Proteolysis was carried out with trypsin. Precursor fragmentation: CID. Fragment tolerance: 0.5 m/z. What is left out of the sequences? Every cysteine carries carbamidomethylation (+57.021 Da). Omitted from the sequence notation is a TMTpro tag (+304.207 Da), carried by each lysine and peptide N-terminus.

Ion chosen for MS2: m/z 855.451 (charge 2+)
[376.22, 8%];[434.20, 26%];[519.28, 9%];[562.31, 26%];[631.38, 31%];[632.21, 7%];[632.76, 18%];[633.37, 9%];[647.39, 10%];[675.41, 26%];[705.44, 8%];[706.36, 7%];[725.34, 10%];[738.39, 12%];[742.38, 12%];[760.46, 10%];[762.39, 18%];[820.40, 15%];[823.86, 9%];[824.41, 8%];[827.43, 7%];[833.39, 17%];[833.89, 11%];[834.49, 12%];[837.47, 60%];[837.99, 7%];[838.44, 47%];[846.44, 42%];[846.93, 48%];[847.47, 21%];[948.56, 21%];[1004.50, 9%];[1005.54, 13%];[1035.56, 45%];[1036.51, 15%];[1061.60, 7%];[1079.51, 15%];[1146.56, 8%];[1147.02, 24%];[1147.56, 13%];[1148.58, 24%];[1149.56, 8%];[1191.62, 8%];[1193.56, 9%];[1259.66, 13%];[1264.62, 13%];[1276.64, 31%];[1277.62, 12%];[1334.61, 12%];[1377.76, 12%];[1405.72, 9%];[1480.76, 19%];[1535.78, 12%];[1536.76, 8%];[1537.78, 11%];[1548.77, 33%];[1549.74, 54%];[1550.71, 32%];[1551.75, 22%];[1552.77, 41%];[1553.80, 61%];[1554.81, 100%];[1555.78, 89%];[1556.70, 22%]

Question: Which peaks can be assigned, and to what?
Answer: 846.93 (parent-H2O++), 1035.56 (y10), 1276.64 (y12), 631.38 (y6), 562.31 (b2), 675.41 (b3), 434.20 (b1), 1148.58 (y11), 847.47 (y8), 948.56 (y9), 762.39 (b4), 1036.51 (y10 M+1), 1079.51 (b7), 1264.62 (b9), 1259.66 (y12-NH3), 1377.76 (b10), 1277.62 (y12 M+1), 1535.78 (b12), 742.38 (y7-H2O), 647.39 (a3), 760.46 (y7), 1193.56 (b8), 1149.56 (y11 M+1), 1536.76 (b12 M+1), 1061.60 (b7-H2O), 632.21 (y6 M+1)

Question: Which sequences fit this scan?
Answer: EQLSTSENALTGR
Chance of being right: 0.99

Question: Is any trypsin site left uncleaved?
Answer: Missed sites: 0.

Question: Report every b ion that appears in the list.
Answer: b1, b2, b3, b4, b7, b8, b9, b10 and b12.